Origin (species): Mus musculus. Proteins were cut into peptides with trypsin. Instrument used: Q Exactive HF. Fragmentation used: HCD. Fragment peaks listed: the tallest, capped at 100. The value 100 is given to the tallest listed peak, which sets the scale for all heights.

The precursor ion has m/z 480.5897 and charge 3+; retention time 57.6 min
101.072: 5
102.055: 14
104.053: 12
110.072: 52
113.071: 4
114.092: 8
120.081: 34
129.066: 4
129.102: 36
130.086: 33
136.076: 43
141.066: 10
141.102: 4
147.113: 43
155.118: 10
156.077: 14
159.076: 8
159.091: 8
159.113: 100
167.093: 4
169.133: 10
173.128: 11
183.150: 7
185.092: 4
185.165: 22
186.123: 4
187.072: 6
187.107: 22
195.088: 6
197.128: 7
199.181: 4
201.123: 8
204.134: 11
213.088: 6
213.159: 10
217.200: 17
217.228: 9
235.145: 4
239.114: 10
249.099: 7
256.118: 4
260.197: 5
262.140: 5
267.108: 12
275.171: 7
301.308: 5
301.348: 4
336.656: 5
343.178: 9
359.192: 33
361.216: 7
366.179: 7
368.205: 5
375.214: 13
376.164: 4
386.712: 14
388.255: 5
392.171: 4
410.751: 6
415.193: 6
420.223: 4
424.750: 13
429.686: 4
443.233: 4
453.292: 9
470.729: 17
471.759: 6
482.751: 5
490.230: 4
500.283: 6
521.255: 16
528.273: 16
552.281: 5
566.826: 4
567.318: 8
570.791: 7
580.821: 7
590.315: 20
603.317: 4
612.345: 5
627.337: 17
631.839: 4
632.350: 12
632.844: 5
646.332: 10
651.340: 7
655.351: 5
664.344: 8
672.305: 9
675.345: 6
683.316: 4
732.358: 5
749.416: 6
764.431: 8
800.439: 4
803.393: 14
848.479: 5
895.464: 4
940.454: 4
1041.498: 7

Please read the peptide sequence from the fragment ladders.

Precursor m/z 480.5897 at 3+ works out to 1438.747 Da neutral mass.

Starting from water plus a proton (19.018), the y series reads from the C-terminus:
y1 147.113: +128.095 = K
y2 262.140: +115.027 = D
y3 359.192: +97.052 = P
y4 490.230: +131.038 = M
y5 603.317: +113.087 = L/I
y6 732.358: +129.041 = E
y7 803.393: +71.035 = A
y8 940.454: +137.061 = H
y9 1041.498: +101.044 = T
Gap between the last y ion and the whole peptide (MH+): 398.26 = unidentified residues

Partial sequence: (398.26 Da)THAELMPDK. L is written for L/I.

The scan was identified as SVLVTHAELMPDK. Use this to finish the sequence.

- SVLV: calculated 398.253, observed 398.26
Total: 1438.749 Da calculated, 1438.747 Da from the precursor.

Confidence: firm
Fragment ions: 147.11 y1, 262.14 y2, 359.19 y3, 490.23 y4, 603.32 y5, 732.36 y6, 803.39 y7, 940.45 y8, 470.73 y8++, 1041.50 y9, 521.26 y9++, 570.79 y10++, 627.34 y11++, 187.11 b2, 129.10 y1-H2O, 130.09 y1-NH3, 159.11 a2, 102.06 immonium E, 104.05 immonium M, 110.07 immonium H